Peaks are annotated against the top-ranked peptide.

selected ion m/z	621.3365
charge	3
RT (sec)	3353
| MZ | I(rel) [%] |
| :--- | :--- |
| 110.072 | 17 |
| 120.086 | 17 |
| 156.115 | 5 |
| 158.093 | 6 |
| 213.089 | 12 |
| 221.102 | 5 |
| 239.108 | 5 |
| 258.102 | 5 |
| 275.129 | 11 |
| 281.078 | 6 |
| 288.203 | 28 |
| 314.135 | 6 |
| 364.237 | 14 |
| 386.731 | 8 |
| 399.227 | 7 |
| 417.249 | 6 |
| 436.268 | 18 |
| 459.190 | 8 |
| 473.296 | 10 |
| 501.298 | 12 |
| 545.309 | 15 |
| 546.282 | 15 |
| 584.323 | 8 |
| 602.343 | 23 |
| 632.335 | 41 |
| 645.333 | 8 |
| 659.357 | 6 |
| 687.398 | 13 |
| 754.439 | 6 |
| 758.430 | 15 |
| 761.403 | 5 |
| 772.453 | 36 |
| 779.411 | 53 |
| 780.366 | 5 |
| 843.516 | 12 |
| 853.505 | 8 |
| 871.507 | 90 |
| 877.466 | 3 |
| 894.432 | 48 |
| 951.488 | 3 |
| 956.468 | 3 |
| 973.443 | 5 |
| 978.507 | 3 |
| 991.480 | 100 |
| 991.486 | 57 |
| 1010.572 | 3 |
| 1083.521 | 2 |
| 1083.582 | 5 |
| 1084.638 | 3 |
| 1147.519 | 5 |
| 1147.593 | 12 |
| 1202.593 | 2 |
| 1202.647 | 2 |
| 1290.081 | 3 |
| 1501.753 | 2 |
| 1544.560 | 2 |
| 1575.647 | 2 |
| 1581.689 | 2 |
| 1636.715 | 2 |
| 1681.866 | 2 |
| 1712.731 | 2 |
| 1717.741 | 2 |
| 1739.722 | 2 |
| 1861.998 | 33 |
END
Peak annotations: 288.203 [y2+ +LR] | 417.249 [y3+ +E] | 545.309 [y4+ +Q] | 632.335 [y5+ +S] | 779.411 [y6+ +F] | 894.432 [y7+ +D] | 991.486 [y8+ +P] | 1147.593 [y10+ +GV] | 364.237 [b3+ +ILH] | 501.298 [b4+ +H] | 602.343 [b5+ +T] | 772.453 [b7+ +IG] | 386.731 [b7++] | 871.507 [b8+ +V] | 436.268 [b8++] | 1083.582 [b10+ +PD] | 659.357 [b12++ +FS] | 158.093 [y1-NH3+] | 761.403 [y6-H2O+] | 584.323 [b5-H2O+] | 754.439 [b7-H2O+] | 853.505 [b8-H2O+] | 1861.998 [precursor+] | 213.089 [internal PD] | 275.129 [internal HH] | 110.072 [imm H]
Peptide: ILHHTIGVPDFSQELR - 99%
Elemental formula: C84H132N24O24
Calculated mass: 1860.9846 Da
Neutral mass: 1860.988 Da

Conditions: Embryos from imbibed half-grains were extracted in 8 M urea, digested with Lys-C and trypsin, and SDB-XC desalted. Phosphopeptides were enriched by HAMMOC titania tips and analysed by LC-MS/MS on a TripleTOF 5600. The sample: organism: Hordeum vulgare; strain: Golden Promise; material: embryo; extract: phosphopeptide enrichment (HAMMOC, titania). Protein cleavage by trypsin. MS instrument: TripleTOF 5600.